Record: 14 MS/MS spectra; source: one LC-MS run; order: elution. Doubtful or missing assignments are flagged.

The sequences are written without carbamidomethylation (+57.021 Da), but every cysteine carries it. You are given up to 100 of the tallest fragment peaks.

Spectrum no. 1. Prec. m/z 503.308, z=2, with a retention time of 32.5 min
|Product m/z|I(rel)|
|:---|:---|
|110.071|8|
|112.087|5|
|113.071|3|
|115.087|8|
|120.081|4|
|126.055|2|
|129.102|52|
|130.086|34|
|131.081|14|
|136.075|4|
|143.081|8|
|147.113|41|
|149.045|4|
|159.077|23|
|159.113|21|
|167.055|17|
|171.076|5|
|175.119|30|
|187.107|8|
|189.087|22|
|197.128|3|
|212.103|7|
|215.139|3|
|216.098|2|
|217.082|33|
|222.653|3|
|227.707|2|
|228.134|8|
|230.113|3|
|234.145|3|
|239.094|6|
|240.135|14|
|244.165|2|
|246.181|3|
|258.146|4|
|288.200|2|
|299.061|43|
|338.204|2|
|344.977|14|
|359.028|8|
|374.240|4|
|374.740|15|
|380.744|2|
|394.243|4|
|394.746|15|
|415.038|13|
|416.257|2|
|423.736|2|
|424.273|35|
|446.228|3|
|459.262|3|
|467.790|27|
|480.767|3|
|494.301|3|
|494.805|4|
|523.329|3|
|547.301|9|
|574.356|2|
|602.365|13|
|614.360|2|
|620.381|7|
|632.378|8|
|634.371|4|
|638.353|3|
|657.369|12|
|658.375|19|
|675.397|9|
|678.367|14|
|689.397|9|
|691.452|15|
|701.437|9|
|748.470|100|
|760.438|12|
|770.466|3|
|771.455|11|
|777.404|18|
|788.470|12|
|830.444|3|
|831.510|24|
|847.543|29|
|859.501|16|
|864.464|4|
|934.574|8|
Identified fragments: no ion series assigned
Top candidate: none found

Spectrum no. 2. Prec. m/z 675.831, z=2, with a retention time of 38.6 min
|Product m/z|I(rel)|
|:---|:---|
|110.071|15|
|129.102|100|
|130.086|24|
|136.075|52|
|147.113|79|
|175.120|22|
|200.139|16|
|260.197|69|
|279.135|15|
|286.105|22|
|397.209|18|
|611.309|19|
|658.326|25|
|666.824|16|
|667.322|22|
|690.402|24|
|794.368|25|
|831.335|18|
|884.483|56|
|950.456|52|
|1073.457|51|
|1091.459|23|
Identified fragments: y1+ = 147.113 | y2+ = 260.197 | y6+ = 690.402 | y8+ = 884.483 | y11++ = 611.309 | b10+ = 1091.459 | y1-H2O+ = 129.102 | y1-NH3+ = 130.086 | b3-H2O+ = 286.105 | b10-H2O+ = 1073.457 | precursor-H2O++ = 666.824 | precursor-NH3++ = 667.322 | Imm-H = 110.071 | Imm-Y = 136.075
Top candidate: ESSYGHSTLEIK [good, 90%]

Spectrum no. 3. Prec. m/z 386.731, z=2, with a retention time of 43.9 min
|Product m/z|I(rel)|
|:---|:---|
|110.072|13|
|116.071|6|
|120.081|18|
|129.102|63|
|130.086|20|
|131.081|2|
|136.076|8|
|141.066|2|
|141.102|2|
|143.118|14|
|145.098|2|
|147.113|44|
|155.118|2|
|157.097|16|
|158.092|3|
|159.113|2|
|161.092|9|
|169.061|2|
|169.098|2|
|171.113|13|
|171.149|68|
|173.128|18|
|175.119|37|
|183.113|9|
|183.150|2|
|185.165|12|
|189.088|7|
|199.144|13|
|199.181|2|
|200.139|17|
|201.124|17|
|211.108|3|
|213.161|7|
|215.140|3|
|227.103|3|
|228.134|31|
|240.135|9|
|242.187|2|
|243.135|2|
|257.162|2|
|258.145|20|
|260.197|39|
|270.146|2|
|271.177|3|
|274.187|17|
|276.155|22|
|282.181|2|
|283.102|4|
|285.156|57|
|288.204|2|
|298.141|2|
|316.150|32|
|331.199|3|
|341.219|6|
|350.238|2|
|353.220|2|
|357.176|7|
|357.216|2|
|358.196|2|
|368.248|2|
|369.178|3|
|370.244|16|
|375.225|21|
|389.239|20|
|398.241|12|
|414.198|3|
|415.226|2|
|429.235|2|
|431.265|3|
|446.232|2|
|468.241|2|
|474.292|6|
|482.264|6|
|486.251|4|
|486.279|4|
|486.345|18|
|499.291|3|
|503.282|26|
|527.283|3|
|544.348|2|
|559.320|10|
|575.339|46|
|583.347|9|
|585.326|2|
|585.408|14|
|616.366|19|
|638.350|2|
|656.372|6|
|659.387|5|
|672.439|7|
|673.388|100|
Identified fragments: y1+ = 147.113 | y2+ = 276.155 | y3+ = 389.239 | y4+ = 503.282 | y5+ = 616.366 | y6+ = 673.388 | b2+ = 157.097 | y1-NH3+ = 130.086 | y2-H2O+ = 258.145 | y4-NH3+ = 486.251 | a2+ = 129.102 | a3+ = 242.187 | internal GLN = 285.156 | internal LNL = 341.219 | internal NLE = 357.176 | internal GLNL = 398.241
Top candidate: VGLNLEK [good, 95%]

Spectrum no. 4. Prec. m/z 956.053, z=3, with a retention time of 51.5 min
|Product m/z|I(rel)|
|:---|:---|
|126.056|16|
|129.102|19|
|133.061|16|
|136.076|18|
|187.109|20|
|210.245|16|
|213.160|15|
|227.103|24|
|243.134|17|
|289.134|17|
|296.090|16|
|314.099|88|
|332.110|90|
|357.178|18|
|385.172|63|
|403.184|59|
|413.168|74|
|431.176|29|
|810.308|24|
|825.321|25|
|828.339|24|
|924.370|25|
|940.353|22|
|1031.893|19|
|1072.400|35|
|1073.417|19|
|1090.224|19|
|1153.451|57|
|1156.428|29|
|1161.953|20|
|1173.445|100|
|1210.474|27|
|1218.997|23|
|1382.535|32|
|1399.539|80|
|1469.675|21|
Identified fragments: y1+ = 133.061 | y6+ = 828.339 | y8+ = 1072.400 | y9+ = 1173.445 | y11+ = 1399.539 | y18++ = 1161.953 | b3+ = 332.110 | b4+ = 431.176 | y6-H2O+ = 810.308 | y7-NH3+ = 940.353 | y9-NH3+ = 1156.428 | y11-NH3+ = 1382.535 | y16-NH3++ = 1031.893 | y18-NH3++ = 1153.451 | b3-H2O+ = 314.099 | b4-H2O+ = 413.168 | a4+ = 403.184 | internal VL = 213.160 | internal PE = 227.103 | internal LE = 243.134 | internal CK = 289.134 | internal LEN = 357.178 | Imm-Y = 136.076
Top candidate: ESDVLENYCKDNPETDECRTYDN [good, 90%]

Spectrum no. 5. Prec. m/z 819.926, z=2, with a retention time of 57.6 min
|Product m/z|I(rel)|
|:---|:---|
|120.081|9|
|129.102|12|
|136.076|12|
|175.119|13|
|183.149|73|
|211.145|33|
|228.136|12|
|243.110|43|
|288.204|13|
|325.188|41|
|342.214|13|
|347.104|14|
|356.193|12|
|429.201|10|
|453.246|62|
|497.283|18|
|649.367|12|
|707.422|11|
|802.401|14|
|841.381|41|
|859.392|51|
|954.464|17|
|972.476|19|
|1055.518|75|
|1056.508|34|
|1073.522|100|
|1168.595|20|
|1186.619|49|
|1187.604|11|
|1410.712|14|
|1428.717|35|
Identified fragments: no ion series assigned
Top candidate: no peptide assigned

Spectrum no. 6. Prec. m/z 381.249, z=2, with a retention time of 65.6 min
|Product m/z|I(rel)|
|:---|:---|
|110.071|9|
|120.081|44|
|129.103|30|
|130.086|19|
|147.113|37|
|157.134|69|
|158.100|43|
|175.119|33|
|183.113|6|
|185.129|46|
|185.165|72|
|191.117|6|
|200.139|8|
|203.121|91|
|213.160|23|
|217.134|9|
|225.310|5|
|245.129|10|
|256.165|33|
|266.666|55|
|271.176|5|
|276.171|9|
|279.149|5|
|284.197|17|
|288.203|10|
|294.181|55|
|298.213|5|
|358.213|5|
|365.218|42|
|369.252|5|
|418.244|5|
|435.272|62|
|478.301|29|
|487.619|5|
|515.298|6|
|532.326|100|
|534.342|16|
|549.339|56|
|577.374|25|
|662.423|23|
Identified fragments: y1+ = 147.113 | y2+ = 294.181 | y3+ = 365.218 | y4+ = 478.301 | y5+ = 549.339 | y6+ = 662.423 | b2+ = 213.160 | b3+ = 284.197 | y1-H2O+ = 129.103 | y1-NH3+ = 130.086 | y2-H2O+ = 276.171 | a2+ = 185.165 | internal ALA = 256.165 | internal LAL = 298.213 | internal LALA = 369.252 | Imm-F = 120.081
Top candidate: VLALAFK [firm, 98%]

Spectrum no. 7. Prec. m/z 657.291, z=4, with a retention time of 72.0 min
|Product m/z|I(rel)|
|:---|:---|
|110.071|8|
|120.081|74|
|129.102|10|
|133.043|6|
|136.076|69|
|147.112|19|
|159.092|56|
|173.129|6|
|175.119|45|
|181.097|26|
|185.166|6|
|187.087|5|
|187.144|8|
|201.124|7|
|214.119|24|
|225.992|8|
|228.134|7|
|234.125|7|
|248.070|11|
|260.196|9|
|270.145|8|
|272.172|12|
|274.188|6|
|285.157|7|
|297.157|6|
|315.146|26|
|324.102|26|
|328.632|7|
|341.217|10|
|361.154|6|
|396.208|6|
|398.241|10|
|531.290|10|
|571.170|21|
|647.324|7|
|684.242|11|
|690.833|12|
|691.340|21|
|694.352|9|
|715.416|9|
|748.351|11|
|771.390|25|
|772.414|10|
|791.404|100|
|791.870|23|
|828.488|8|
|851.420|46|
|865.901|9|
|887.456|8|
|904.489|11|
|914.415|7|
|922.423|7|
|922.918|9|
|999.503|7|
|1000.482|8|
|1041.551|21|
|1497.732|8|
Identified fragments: no ion series assigned
Top candidate: not identified

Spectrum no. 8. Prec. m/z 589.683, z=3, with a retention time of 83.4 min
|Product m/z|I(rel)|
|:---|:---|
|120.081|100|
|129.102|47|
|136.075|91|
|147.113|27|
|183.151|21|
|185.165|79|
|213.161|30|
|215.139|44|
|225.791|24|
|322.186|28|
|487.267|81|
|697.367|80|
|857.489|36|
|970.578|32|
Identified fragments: y1+ = 147.113 | y4+ = 487.267 | y7+ = 857.489 | y8+ = 970.578 | b2+ = 213.161 | y1-H2O+ = 129.102 | a2+ = 185.165
Top candidate: IVQEILTIEIKPGWK [good, 90%]

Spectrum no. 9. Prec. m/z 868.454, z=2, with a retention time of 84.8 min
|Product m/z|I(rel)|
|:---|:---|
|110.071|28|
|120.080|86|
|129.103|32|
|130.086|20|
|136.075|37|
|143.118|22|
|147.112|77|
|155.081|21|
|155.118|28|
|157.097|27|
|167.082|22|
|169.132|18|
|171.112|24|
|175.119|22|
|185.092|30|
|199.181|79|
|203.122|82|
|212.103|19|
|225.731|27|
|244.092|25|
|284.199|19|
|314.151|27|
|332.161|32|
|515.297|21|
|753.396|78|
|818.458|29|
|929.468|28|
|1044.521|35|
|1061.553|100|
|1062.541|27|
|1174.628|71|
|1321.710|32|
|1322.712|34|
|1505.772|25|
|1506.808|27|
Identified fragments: y1+ = 147.112 | y7+ = 818.458 | y9+ = 1061.553 | y10+ = 1174.628 | y11+ = 1321.710 | y13+ = 1505.772 | y13++ = 753.396 | y1-H2O+ = 129.103 | y1-NH3+ = 130.086 | y9-NH3+ = 1044.521 | a2+ = 203.122 | internal PS-CO = 157.097 | internal PS-H2O = 167.082 | internal PS = 185.092 | internal NE = 244.092 | internal PSF-H2O = 314.151 | internal PSF = 332.161 | Imm-F = 120.080 | y11+ isotope = 1322.712
Top candidate: VMPSFLNETDLQTLK [good, 90%]

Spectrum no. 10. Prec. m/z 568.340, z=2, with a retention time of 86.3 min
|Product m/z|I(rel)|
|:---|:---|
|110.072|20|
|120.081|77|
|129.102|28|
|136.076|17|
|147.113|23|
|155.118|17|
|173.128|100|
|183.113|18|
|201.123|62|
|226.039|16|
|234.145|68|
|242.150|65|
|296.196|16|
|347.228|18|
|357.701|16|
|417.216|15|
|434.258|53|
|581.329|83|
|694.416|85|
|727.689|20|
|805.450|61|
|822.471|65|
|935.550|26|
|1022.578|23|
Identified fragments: y1+ = 147.113 | y8+ = 822.471 | y9+ = 935.550 | y10+ = 1022.578 | b2+ = 201.123 | b8+ = 805.450 | y1-H2O+ = 129.102 | b2-H2O+ = 183.113 | b3-H2O+ = 296.196 | a2+ = 173.128 | Imm-F = 120.081
Top candidate: LSLSGLSFAIK [good, 95%]
Probably mixed in: LSIQLFSLSK [z=2] - y2+ = 234.145 | y3+ = 347.228 | y4+ = 434.258 | y5+ = 581.329 | y6+ = 694.416

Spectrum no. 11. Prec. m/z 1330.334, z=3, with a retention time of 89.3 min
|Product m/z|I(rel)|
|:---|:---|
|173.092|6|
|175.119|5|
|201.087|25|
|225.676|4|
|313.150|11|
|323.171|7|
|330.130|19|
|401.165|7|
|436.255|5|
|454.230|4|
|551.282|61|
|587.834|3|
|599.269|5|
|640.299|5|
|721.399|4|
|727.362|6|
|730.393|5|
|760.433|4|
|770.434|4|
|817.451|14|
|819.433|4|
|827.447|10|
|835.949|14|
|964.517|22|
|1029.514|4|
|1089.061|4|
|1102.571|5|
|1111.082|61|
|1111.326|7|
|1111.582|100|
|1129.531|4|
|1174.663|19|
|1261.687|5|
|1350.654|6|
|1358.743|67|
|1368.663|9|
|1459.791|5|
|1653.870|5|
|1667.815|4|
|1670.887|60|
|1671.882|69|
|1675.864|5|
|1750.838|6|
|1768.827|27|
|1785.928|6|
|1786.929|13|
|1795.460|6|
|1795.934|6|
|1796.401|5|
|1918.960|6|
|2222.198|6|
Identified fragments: no ion series assigned
Top candidate: no confident match

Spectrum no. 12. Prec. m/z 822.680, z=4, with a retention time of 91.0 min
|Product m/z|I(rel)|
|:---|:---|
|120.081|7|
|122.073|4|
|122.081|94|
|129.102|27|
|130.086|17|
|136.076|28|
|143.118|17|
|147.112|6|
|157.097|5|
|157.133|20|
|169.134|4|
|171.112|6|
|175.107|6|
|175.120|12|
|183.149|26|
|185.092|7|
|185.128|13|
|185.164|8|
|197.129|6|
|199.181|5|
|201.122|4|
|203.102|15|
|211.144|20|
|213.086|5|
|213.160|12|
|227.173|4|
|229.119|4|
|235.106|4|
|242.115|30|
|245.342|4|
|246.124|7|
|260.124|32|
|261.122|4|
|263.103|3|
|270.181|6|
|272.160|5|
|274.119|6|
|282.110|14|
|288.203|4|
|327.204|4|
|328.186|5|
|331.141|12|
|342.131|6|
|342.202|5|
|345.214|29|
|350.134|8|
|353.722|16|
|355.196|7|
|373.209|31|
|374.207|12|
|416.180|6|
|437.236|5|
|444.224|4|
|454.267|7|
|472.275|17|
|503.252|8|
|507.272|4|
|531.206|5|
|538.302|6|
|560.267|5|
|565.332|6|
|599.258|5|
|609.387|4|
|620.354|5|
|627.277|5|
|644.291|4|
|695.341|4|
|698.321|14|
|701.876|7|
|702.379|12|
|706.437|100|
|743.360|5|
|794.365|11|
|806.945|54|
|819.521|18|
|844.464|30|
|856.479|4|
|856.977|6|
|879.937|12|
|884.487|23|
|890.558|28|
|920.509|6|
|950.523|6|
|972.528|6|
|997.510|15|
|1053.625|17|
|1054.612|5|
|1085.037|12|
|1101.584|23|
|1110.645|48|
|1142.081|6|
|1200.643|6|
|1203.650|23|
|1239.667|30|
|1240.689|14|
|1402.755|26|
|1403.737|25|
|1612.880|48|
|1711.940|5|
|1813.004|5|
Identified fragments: no ion series assigned
Top candidate: unknown

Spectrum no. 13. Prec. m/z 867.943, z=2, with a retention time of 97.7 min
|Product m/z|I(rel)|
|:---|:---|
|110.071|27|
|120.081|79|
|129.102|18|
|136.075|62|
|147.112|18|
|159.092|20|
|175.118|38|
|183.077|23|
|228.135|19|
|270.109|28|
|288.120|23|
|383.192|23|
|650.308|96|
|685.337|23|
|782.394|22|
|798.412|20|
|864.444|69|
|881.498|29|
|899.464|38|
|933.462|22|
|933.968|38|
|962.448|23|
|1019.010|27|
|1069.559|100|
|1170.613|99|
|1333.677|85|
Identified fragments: no ion series assigned
Top candidate: none found

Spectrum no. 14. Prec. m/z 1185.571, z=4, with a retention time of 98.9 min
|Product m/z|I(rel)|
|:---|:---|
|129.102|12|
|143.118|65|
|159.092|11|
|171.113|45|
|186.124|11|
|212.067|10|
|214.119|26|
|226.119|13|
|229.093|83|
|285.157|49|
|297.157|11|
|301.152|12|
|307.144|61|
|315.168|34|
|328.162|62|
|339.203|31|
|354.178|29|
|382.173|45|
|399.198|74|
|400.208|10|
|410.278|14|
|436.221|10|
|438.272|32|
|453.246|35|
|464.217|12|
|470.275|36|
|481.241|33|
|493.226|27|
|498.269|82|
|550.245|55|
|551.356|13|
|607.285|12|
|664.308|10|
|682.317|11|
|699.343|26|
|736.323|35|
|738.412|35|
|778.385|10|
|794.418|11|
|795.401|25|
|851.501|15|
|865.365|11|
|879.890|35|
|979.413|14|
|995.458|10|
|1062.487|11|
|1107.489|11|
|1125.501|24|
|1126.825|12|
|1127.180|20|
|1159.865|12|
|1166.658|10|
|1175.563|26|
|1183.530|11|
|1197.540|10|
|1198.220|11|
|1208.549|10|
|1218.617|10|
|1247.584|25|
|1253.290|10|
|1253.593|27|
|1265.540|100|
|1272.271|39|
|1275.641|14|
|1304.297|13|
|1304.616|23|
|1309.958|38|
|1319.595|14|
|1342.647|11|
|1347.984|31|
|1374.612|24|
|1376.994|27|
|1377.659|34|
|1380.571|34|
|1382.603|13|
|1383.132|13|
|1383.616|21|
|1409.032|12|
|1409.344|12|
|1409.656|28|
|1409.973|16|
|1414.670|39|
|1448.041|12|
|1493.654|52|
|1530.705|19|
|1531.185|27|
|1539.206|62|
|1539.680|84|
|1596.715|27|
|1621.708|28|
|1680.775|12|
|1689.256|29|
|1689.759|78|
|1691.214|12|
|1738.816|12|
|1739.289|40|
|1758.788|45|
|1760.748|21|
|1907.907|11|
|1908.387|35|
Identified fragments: no ion series assigned
Top candidate: no confident match

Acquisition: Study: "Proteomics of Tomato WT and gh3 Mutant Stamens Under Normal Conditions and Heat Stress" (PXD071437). Sample species: Solanum lycopersicum. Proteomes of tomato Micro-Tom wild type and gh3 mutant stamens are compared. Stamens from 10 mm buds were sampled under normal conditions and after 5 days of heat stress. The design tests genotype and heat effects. Sample conditions: strain: Micro-Tom; material: stamens from 10 mm floral buds. For digestion, trypsin was used. The data come from Q Exactive.